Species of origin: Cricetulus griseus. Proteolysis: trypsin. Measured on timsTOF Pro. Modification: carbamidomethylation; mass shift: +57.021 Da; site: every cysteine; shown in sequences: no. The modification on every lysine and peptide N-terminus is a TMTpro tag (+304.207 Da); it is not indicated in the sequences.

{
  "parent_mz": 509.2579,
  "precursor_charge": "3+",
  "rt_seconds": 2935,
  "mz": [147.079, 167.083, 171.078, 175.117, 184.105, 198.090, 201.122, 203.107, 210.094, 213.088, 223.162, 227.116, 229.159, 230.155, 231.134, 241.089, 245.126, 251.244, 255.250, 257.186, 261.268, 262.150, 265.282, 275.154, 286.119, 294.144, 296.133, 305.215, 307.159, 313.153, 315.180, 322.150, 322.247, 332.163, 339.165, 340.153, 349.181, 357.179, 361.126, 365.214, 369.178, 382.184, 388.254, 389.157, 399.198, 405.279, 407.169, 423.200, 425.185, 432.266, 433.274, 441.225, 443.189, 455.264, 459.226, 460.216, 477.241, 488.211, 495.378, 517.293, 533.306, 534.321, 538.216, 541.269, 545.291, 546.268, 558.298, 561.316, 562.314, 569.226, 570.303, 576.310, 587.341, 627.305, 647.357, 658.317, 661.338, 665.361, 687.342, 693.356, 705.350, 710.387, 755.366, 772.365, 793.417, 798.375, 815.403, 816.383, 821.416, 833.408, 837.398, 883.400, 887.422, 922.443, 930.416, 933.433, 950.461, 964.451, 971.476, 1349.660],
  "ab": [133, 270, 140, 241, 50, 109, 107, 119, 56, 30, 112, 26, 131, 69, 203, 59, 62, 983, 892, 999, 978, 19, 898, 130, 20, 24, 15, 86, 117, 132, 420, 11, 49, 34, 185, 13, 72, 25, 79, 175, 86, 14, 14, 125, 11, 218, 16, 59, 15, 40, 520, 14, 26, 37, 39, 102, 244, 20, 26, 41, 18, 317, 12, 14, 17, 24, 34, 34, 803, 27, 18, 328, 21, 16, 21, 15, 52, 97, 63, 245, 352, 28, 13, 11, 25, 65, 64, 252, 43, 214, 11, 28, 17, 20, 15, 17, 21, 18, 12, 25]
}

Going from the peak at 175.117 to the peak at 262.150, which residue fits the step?
Difference 87.033, in line with serine (S) (residue mass 87.032).

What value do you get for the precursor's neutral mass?
1524.752 Da, calculated as (m/z − 1.00728) × 3.

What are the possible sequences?
* QEMQEVQSSR, 99%

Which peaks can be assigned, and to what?
175.117 -> y1, 262.150 -> y2, 349.181 -> y3, 477.241 -> y4, 576.310 -> y5, 705.350 -> y6, 833.408 -> y7, 964.451 -> y8, 433.274 -> b1, 562.314 -> b2, 693.356 -> b3, 821.416 -> b4, 950.461 -> b5, 245.126 -> y2-NH3, 459.226 -> y4-H2O, 460.216 -> y4-NH3, 558.298 -> y5-H2O, 687.342 -> y6-H2O, 815.403 -> y7-H2O, 816.383 -> y7-NH3, 545.291 -> b2-NH3, 933.433 -> b5-NH3, 405.279 -> a1, 534.321 -> a2, 665.361 -> a3, 793.417 -> a4, 339.165 -> internal QEV-H2O, 357.179 -> internal QEV, 305.215 -> whole tag

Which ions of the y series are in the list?
y1, y2, y3, y4, y5, y6, y7 and y8.

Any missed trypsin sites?
The peptide contains none.

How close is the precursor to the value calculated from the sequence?
The calculated m/z is 509.2582, so the error is -0.5 ppm.